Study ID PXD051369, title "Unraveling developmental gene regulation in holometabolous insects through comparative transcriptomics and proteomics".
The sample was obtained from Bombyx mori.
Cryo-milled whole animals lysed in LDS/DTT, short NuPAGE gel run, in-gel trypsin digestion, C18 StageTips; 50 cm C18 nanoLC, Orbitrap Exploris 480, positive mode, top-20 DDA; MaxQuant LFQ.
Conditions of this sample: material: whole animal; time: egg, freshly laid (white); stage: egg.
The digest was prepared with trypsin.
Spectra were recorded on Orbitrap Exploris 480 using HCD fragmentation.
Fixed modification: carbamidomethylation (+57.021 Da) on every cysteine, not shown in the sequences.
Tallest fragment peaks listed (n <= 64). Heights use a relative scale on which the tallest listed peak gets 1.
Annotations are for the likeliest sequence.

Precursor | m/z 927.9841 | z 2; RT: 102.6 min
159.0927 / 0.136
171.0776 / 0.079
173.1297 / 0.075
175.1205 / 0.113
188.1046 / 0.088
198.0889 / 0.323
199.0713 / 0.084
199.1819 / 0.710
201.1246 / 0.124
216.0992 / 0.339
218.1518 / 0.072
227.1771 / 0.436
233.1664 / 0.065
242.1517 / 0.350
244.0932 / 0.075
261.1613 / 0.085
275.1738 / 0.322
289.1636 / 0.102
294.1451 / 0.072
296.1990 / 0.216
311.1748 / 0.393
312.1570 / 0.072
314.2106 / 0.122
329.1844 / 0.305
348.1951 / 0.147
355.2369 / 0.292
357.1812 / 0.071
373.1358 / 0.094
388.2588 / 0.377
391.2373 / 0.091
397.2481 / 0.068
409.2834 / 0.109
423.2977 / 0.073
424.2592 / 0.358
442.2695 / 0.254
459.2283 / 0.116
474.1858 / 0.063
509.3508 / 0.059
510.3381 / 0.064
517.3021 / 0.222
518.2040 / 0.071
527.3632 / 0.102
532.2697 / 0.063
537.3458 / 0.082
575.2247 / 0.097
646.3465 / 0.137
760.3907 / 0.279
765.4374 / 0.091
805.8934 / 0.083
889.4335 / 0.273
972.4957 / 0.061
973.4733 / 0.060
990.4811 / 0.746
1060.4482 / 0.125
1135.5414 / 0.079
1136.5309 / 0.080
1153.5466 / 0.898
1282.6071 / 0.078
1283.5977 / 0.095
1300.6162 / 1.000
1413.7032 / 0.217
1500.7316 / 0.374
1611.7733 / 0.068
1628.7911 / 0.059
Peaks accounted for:
1300.6162 → y11
1153.5466 → y10
990.4811 → y9
199.1819 → a2
227.1771 → b2
311.1748 → LQS-18 internal
388.2588 → y4
1500.7316 → y13
424.2592 → b4-18
242.1517 → LQ internal
216.0992 → QS internal
198.0889 → QS-18 internal
275.1738 → y3
329.1844 → LQS internal
355.2369 → b3
760.3907 → y7
889.4335 → y8
442.2695 → b4
517.3021 → y5
1413.7032 → y12
348.1951 → SLF internal
646.3465 → y6
201.1246 → y2-17
1283.5977 → y11-17
373.1358 → ENE internal
188.1046 → QS-28 internal
261.1613 → LF internal
805.8934 → y14-18(2+)
537.3458 → b5-18
1135.5414 → y10-18
1282.6071 → y11-18
244.0932 → EN internal
218.1518 → y2
1611.7733 → y14-17
233.1664 → LF-28 internal
474.1858 → TENE internal
1628.7911 → y14
Top hit: LLQSLFYTENEELGAK (firm, 99%)
PTMs: none
Formula: C84H131N19O28
Theoretical neutral mass: 1853.9411 Da
Error: +6.8 ppm
Cleavages seen: 13 of 15
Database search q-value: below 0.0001
Precursor neutral mass: 1853.954 Da